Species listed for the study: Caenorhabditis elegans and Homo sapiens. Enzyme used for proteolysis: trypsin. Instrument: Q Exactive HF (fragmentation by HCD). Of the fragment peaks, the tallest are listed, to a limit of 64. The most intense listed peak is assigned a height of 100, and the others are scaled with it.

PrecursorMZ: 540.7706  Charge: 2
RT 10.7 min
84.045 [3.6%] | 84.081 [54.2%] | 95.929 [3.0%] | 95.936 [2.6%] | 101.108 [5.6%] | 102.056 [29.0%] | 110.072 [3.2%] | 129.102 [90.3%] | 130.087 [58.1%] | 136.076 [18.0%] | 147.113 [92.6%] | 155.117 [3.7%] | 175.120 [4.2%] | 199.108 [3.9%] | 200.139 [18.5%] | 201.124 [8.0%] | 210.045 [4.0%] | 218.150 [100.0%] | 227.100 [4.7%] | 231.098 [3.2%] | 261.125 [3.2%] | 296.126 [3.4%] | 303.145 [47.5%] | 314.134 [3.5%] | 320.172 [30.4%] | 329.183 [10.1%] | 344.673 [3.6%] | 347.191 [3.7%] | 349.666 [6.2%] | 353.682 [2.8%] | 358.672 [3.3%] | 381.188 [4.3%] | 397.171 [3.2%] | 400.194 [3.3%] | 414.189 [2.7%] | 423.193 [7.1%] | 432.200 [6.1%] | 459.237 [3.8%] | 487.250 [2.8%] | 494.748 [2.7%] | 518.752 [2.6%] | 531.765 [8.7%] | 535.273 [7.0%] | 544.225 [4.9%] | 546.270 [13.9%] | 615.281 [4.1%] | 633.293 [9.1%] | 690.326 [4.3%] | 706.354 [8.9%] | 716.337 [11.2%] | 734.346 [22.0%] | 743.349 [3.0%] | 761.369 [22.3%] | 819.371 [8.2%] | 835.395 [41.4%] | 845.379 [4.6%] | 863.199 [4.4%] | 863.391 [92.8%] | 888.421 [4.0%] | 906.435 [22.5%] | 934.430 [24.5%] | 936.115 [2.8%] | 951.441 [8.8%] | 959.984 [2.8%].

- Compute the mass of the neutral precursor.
  1079.527 Da, the result of (m/z minus 1.00728) times 2.

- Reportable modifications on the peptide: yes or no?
  Negative.

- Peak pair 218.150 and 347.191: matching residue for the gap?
  With a residue mass of 129.043, glutamate (E) matches the gap of 129.041.

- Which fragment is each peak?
  84.045 immonium E-H2O, 84.081 immonium K-NH3, 101.108 immonium K, 102.056 immonium E, 129.102 y1-H2O, 130.087 y1-NH3, 136.076 immonium Y, 147.113 y1, 200.139 y2-H2O, 201.124 y2-NH3, 218.150 y2, 231.098 TE internal, 296.126 PES-H2O internal, 303.145 b2-NH3, 314.134 PES internal, 320.172 b2, 329.183 y3-H2O, 347.191 y3, 358.672 b6-H2O^2, 381.188 y7^2, 400.194 b3-NH3, 423.193 b7-H2O^2, 432.200 b7^2, 459.237 y8^2, 531.765 parent-H2O^2, 535.273 y5, 544.225 PESTE internal, 546.270 b4, 633.293 b5, 706.354 a6, 716.337 b6-H2O, 734.346 b6, 761.369 y7, 835.395 a7, 845.379 b7-H2O, 863.391 b7, 906.435 a8, 934.430 b8

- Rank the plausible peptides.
  YRPESTEAK, probability 0.99

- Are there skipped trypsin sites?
  None were missed.

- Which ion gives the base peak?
  Assignment for m/z 218.150: y2, i.e. the last 2 residues (AK), charge 1+.

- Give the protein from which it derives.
  Large ribosomal subunit protein eL8 (rpl-7A, Q966C6, Caenorhabditis elegans), residues 103 to 111.